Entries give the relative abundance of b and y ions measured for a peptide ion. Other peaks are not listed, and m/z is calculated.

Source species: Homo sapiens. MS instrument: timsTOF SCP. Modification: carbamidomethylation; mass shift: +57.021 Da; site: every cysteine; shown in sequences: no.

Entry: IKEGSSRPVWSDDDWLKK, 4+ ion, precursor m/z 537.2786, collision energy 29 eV
242.186:0.156 = b2
275.208:0.444 = y2
345.203:0.607 = y5++
371.229:0.600 = b3
388.292:0.689 = y3
402.716:0.978 = y6++
428.250:0.556 = b4
460.230:0.511 = y7++
477.772:1.000 = b9++
503.746:0.711 = y8++
570.812:0.496 = b10++
574.371:0.792 = y4
689.398:0.074 = y5
758.416:0.682 = b7
786.868:0.541 = b14++
804.425:0.333 = y6
859.928:0.348 = y14++
888.439:0.222 = y15++
919.452:0.185 = y7

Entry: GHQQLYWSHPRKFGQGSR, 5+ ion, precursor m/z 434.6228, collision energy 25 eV
195.088:0.173 = b2
319.172:0.352 = y3
323.146:0.914 = b3
447.231:0.426 = y4
451.205:0.370 = b4
504.252:0.636 = y5
516.789:1.000 = y9++
564.289:0.315 = b5
585.318:0.309 = y10++
628.834:0.809 = y11++
651.321:0.302 = y6
721.874:0.580 = y12++
727.352:0.315 = b6
779.416:0.284 = y7

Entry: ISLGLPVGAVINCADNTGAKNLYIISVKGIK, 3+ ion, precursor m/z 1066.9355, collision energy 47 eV
314.207:0.463 = b3
371.229:0.726 = b4
445.313:0.442 = y4
484.313:1.000 = b5
581.366:0.432 = b6
631.414:0.442 = y6
1033.539:0.295 = b21++

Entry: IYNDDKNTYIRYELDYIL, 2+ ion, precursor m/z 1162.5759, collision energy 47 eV
277.155:1.000 = b2
391.198:0.579 = b3
408.249:0.605 = y3
506.225:0.619 = b4
621.251:0.803 = b5
636.360:0.750 = y5
749.346:0.132 = b6
863.389:0.395 = b7
964.437:0.171 = b8
1127.500:0.118 = b9
1197.651:0.500 = y9